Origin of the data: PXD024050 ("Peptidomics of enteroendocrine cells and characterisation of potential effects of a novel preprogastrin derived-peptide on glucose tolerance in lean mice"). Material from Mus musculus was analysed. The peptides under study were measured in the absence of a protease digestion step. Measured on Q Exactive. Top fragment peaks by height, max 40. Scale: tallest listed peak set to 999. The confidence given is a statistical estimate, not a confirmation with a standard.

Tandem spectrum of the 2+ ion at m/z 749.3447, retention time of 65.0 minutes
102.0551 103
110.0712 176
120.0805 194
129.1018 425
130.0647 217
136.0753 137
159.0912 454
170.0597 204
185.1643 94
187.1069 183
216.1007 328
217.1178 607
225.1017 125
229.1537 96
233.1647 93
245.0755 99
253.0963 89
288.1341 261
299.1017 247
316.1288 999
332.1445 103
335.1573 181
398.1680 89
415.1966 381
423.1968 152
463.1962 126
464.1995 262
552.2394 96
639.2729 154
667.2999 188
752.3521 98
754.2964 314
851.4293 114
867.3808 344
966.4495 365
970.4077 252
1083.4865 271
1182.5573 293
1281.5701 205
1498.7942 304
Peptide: WEVISDEHGIDPT
How sure: highly likely, 90%
Elemental formula: C66H96N16O24
Calculated monoisotopic mass: 1496.6783 Da
Bonds covered: 5 of 12
Residues the ladder does not order: W1-E2, S5-I10, P12-T13
Fragment annotation: 217.1178 is y2 | 332.1445 is y3 | 970.4077 is y9 | 1083.4865 is y10 | 1182.5573 is y11 | 316.1288 is b2 | 415.1966 is b3 | 1281.5701 is b11 | 102.0551 is y1-H2O | 288.1341 is a2 | 245.0755 is DE internal | 423.1968 is HGID internal | 110.0712 is immonium H | 159.0912 is immonium W